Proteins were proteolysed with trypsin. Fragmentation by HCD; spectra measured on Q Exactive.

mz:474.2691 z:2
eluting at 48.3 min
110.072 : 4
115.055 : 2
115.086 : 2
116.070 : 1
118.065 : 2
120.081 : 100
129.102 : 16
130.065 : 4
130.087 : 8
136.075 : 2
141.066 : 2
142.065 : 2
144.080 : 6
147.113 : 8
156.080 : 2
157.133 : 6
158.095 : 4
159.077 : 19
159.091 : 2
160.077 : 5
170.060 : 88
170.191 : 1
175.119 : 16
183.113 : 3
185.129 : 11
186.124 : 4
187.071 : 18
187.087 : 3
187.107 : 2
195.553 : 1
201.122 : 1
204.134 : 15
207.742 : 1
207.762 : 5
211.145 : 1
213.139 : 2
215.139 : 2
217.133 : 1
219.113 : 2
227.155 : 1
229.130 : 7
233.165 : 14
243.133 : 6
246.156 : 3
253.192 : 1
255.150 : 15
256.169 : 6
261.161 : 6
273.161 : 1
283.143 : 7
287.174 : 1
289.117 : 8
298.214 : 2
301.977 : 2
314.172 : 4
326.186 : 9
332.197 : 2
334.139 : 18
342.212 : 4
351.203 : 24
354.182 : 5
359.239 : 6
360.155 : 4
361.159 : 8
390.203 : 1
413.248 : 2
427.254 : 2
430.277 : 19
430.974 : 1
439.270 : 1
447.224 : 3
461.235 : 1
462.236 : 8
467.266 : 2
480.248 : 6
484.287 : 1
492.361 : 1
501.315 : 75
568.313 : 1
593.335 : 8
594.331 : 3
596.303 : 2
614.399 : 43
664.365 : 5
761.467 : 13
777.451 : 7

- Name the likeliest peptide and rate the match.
  DAFLAALAR
Estimated probability: 99%
Other possibilities: none close

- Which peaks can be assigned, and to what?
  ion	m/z
F immonium	120.081
int LA-CO	157.133
y1-NH3	158.095
a2	159.077
y1	175.119
int LA	185.129
b2	187.071
int AF	219.113
y2-NH3	229.130
int FL-CO	233.165
y2	246.156
int FL	261.161
int AFL	332.197
b3	334.139
y3-NH3	342.212
y3	359.239
y4-NH3	413.248
y4	430.277
b4	447.224
y5-NH3	484.287
y5	501.315
y6	614.399
y7	761.467

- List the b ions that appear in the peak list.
  b2, b3 and b4.

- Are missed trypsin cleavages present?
  No, none.